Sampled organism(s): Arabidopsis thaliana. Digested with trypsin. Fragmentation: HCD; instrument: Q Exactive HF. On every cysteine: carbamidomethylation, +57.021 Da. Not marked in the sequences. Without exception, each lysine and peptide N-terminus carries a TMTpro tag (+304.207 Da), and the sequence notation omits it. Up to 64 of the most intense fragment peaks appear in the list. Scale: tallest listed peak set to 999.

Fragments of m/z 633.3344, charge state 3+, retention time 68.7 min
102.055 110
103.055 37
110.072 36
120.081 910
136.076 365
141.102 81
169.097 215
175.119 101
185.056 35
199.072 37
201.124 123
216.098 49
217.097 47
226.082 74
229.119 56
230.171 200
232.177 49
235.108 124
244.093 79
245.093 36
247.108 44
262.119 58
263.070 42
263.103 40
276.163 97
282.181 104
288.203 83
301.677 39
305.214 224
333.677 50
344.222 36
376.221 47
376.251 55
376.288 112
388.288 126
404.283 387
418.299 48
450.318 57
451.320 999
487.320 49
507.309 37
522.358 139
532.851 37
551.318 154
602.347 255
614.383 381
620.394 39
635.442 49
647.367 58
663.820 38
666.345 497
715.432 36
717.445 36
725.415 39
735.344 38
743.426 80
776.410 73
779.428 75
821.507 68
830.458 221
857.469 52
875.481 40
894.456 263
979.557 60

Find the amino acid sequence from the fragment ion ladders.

With a charge of 3+, the precursor at m/z 633.3344 amounts to 1896.981 Da as a neutral molecule.

For the y series, read from the C-terminus and start from water plus a proton (19.018):
y1 451.320: +432.302 = K(+304.21)
y2 614.383: +163.063 = Y
y3 743.426: +129.043 = E
y4 857.469: +114.043 = N
Last y ion to MH+: 1040.52 = a gap, not read here

From a start of one proton (1.007), the b ions read from the N-terminal end:
b1 404.283: +403.276 = V with the terminal +304.21
b2 551.318: +147.035 = M(+15.99)
b3 666.345: +115.027 = D
b4 779.428: +113.083 = L/I
b5 894.456: +115.028 = D

From b 894.456, y 857.469 and the neutral mass: 147.07 = F

matched_peptide = VM[+15.9949]DIDFNEYK; calculated_mass = 1896.979 Da. The ladders do not distinguish L from I.

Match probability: 0.99
Peak identities:
m/z 102.06: immonium E
m/z 120.08: immonium F
m/z 136.08: immonium Y
m/z 201.12: int. DI-CO
m/z 216.10: int. NE-CO
m/z 226.08: int. NE-H2O
m/z 229.12: int. DI
m/z 235.11: int. DF-CO
m/z 244.09: int. NE
m/z 262.12: int. FN
m/z 263.07: int. M[+15.9949]D
m/z 263.10: int. DF
m/z 305.21: cleaved tag
m/z 376.29: a(1)
m/z 404.28: b(1)
m/z 451.32: y(1)
m/z 487.32: b(2)-CH4SO
m/z 551.32: b(2)
m/z 602.35: b(3)-CH4SO
m/z 614.38: y(2)
m/z 666.35: b(3)
m/z 715.43: b(4)-CH4SO
m/z 725.42: y(3)-H2O
m/z 743.43: y(3)
m/z 779.43: b(4)
m/z 830.46: b(5)-CH4SO
m/z 857.47: y(4)
m/z 894.46: b(5)